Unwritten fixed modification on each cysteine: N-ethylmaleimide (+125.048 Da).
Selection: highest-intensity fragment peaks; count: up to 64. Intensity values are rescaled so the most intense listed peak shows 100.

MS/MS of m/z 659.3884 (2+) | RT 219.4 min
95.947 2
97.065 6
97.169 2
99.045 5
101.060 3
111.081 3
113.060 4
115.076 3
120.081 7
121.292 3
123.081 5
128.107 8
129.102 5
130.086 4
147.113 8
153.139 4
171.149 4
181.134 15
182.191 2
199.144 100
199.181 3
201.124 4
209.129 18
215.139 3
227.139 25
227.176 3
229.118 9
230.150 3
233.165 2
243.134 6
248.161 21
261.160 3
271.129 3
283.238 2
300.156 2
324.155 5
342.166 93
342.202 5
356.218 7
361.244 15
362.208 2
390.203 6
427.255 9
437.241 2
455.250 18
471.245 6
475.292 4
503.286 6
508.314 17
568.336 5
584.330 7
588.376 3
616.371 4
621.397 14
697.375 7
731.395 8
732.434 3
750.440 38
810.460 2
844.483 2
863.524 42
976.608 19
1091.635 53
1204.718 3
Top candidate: [Acetyl]-ALDLLELFITK
Confidence: 0.80
Peak labels: 120.081 -> F immonium, 129.102 -> y1-H2O, 130.086 -> y1-NH3, 147.113 -> y1, 199.144 -> a2, 199.181 -> internal-LL-CO, 201.124 -> internal-LD-CO, 209.129 -> b2-H2O, 215.139 -> internal-IT, 227.139 -> b2, 227.176 -> internal-LL, 229.118 -> internal-LD, 230.150 -> y2-H2O, 233.165 -> internal-LF-CO, 243.134 -> internal-LE, 248.161 -> y2, 261.160 -> internal-LF, 324.155 -> b3-H2O, 342.166 -> b3, 342.202 -> internal-LDL, 356.218 -> internal-LLE, 361.244 -> y3, 362.208 -> internal-FIT, 390.203 -> internal-ELF, 427.255 -> a4, 437.241 -> b4-H2O, 455.250 -> b4, 471.245 -> internal-DLLE, 475.292 -> internal-LFIT, 503.286 -> internal-LELF, 508.314 -> y4, 568.336 -> b5, 621.397 -> y5, 697.375 -> b6, 732.434 -> y6-H2O, 750.440 -> y6, 810.460 -> b7, 863.524 -> y7, 976.608 -> y8, 1091.635 -> y9, 1204.718 -> y10

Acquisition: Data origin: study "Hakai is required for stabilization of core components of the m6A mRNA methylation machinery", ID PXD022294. Sample: Drosophila melanogaster. Sample conditions: strain: S2R+; material: cells; genotype: control knockdown (lacZ dsRNA). The digest was prepared with trypsin. The measurements used Q Exactive Plus as the mass spectrometer and HCD for fragmentation.